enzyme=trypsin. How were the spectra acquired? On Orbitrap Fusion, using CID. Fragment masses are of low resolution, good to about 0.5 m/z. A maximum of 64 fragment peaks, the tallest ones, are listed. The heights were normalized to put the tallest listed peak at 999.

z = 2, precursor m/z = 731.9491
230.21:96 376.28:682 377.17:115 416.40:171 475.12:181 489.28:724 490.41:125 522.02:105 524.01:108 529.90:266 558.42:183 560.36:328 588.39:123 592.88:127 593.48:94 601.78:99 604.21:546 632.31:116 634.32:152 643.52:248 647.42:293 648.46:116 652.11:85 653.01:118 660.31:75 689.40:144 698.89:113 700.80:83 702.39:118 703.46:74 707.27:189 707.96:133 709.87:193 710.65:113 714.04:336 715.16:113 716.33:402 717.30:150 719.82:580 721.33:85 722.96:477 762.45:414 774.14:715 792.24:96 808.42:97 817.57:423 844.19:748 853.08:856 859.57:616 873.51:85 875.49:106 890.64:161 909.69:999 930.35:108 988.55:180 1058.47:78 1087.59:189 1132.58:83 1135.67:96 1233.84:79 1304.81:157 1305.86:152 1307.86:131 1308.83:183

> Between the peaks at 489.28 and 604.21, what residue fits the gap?
Between the peaks lies a gap of 114.93, matching aspartate (D), for which the residue mass is 115.03.

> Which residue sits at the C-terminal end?
Lysine (K)

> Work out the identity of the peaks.
376.28  y1
377.17  y1+i
489.28  b3
490.41  b3+i
588.39  y3
604.21  b4
689.40  y4
722.96  parent-H2O²⁺
859.57  y5
875.49  b6
988.55  b7
1058.47  y7-NH3
1087.59  b8
1132.58  y8

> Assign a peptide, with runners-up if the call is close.
(tmt)-TGTDK(ac)TLVK(tmt)
Confidence in the match: 99%

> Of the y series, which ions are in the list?
y1, y3, y4, y5 and y8.

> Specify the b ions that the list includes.
b3, b4, b6, b7 and b8.

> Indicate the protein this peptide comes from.
Coactosin-like protein (COTL1, Q14019), residues 94 to 102.

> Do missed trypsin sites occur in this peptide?
None were missed.